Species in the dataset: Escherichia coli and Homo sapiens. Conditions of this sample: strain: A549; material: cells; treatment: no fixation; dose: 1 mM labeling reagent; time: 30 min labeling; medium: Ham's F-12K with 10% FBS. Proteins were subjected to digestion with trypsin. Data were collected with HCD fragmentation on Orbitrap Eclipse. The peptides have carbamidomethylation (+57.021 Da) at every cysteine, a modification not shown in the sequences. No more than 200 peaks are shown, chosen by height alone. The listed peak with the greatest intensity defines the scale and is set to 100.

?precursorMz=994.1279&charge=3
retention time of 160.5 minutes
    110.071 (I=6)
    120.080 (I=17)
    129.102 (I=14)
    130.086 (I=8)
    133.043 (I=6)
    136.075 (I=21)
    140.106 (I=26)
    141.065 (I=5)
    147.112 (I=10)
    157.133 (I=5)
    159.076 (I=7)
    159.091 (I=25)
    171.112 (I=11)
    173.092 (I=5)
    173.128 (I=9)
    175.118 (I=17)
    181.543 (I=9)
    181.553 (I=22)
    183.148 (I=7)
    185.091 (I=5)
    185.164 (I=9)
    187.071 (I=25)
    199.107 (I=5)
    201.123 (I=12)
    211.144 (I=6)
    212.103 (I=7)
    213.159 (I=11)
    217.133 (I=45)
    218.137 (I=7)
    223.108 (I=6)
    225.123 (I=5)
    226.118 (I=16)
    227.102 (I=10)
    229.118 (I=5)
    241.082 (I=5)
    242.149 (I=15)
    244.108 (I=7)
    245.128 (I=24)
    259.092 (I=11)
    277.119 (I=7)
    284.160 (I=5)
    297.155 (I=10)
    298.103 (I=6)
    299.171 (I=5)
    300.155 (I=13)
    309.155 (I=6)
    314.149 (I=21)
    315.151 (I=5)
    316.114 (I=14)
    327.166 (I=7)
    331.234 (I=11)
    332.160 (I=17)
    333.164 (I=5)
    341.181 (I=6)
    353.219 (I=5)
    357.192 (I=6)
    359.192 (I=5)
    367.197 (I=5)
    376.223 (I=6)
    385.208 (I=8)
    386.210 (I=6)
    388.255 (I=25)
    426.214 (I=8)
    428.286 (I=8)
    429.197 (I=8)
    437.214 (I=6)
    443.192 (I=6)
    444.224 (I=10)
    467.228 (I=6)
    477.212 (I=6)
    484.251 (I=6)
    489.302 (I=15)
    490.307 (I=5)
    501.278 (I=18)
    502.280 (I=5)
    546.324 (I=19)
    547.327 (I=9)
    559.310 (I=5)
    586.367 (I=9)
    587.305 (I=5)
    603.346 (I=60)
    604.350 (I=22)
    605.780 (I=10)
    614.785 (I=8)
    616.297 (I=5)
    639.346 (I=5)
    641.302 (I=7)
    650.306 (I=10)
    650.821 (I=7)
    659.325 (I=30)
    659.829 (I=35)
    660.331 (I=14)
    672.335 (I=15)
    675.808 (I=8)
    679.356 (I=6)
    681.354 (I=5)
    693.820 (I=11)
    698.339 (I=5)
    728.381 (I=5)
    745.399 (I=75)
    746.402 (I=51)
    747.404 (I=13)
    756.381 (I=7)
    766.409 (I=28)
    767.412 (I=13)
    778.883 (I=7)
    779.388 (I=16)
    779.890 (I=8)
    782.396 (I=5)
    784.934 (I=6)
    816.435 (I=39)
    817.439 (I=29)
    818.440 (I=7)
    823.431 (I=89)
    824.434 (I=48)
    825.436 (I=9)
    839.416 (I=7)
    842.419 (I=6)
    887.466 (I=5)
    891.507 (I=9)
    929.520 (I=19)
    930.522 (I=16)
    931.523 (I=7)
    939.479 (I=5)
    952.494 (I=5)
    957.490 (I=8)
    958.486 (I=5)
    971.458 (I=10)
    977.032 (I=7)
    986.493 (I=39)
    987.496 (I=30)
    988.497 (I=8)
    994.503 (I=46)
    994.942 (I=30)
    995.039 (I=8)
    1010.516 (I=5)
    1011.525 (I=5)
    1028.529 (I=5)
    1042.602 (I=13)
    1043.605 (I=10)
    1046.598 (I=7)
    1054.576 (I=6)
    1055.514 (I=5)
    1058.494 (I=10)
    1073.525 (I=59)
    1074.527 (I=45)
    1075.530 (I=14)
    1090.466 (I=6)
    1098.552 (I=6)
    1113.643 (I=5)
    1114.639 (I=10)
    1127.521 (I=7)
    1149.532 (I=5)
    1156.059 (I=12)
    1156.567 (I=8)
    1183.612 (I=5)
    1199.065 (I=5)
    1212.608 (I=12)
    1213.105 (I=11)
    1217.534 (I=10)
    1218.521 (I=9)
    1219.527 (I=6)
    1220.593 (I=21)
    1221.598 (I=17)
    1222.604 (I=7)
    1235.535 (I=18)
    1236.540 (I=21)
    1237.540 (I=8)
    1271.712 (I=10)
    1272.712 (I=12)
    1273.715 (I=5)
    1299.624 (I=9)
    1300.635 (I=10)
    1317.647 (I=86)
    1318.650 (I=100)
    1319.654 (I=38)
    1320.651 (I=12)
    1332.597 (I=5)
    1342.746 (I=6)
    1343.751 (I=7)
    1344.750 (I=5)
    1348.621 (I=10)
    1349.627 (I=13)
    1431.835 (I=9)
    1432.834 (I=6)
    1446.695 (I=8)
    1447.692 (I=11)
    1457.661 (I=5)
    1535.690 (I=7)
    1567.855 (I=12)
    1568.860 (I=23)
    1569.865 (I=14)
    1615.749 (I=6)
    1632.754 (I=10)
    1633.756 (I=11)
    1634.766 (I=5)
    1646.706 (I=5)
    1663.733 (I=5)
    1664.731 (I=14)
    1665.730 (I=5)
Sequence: IGWSLDSCSTQLGEEPFSYGYGGTGK(prop)K (fairly confident)
Chemical formula: C132H194N32O45S
Precursor mass error: +0.7 ppm
Matched intensity: 48%
Protein match: Heterogeneous nuclear ribonucleoprotein U-like protein 1 (HNRNPUL1, Q9BUJ2)
Residues: 284-310
Measured neutral mass: 2979.362 Da
Stretches of unproven order: I1-G2, L5-D6, S7-Q11, G13-E14
Identified fragments: 147.112 y1+ | 331.234 y2+ | 388.255 y3+ | 489.302 y4+ | 546.324 y5+ | 603.346 y6+ | 766.409 y7+ | 823.431 y8+ | 986.493 y9+ | 1073.525 y10+ | 1220.593 y11+ | 1317.647 y12+ | 659.325 y12++ | 1446.695 y13+ | 1632.754 y15+ | 171.112 b2+ | 357.192 b3+ | 444.224 b4+ | 672.335 b6+ | 1235.535 b11+ | 1348.621 b12+ | 1663.733 b15+ | 129.102 y1-H2O+ | 130.086 y1-NH3+ | 1055.514 y10-H2O+ | 426.214 b4-H2O+ | 1217.534 b11-H2O+ | 1646.706 b15-NH3+ | 298.103 int GEE-H2O | 299.171 int QLG | 300.155 int LGE | 314.149 int PFS-H2O | 316.114 int GEE | 332.160 int PFS | 429.197 int LGEE | 120.080 F immonium | 133.043 C(cam) immonium | 136.075 Y immonium | 159.091 W immonium | 315.151 int PFS-H2O M+1 | 333.164 int PFS M+1 | 490.307 y4+ M+1 | 547.327 y5+ M+1 | 604.350 y6+ M+1 | 659.829 y12++ M+1 | 660.331 y12++ M+2 | 767.412 y7+ M+1 | 824.434 y8+ M+1 | 825.436 y8+ M+2 | 987.496 y9+ M+1 | 988.497 y9+ M+2 | 1074.527 y10+ M+1 | 1075.530 y10+ M+2 | 1221.598 y11+ M+1 | 1222.604 y11+ M+2 | 1236.540 b11+ M+1 | 1237.540 b11+ M+2 | 1318.650 y12+ M+1 | 1319.654 y12+ M+2 | 1320.651 y12+ M+3 | 1349.627 b12+ M+1 | 1447.692 y13+ M+1 | 1633.756 y15+ M+1 | 1634.766 y15+ M+2